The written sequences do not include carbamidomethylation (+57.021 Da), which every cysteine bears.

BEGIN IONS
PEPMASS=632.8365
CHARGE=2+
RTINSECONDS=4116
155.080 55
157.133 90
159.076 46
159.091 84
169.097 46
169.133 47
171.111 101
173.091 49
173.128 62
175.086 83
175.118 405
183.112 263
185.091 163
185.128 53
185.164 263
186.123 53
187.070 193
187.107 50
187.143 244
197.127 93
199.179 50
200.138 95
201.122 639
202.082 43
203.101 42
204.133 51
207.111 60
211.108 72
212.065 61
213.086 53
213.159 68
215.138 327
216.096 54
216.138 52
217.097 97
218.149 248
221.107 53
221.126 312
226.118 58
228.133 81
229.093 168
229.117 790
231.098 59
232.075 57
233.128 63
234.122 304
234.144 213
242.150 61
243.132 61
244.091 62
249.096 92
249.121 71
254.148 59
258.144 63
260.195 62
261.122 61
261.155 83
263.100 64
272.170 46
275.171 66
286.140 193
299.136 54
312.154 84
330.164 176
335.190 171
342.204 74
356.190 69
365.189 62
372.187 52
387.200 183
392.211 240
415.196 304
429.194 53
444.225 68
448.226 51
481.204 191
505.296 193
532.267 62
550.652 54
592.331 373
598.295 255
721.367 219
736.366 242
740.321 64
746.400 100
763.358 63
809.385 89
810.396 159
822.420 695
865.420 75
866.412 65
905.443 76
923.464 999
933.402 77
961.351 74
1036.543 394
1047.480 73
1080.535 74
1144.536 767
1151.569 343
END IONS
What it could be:
1) IDITTESLGTSK, probability 99%
Mods: none | Precursor error: +2.1 ppm | Explained intensity: 39% | Backbone bonds with an ion: 10 of 11 | Precursor neutral mass: 1263.658 Da | Order taken from the database: S11-K12
Ion assignments: 234.144: y_2; 335.190: y_3; 392.211: y_4; 505.296: y_5; 592.331: y_6; 721.367: y_7; 822.420: y_8; 923.464: y_9; 1036.543: y_10; 1151.569: y_11; 229.117: b_2; 342.204: b_3; 216.138: y_2-H2O; 905.443: y_9-H2O; 211.108: b_2-H2O; 201.122: a_2; 258.144: SLG internal; 312.154: DIT-H2O internal; 330.164: DIT internal

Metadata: Digestion protease: trypsin. The instrument was Q Exactive.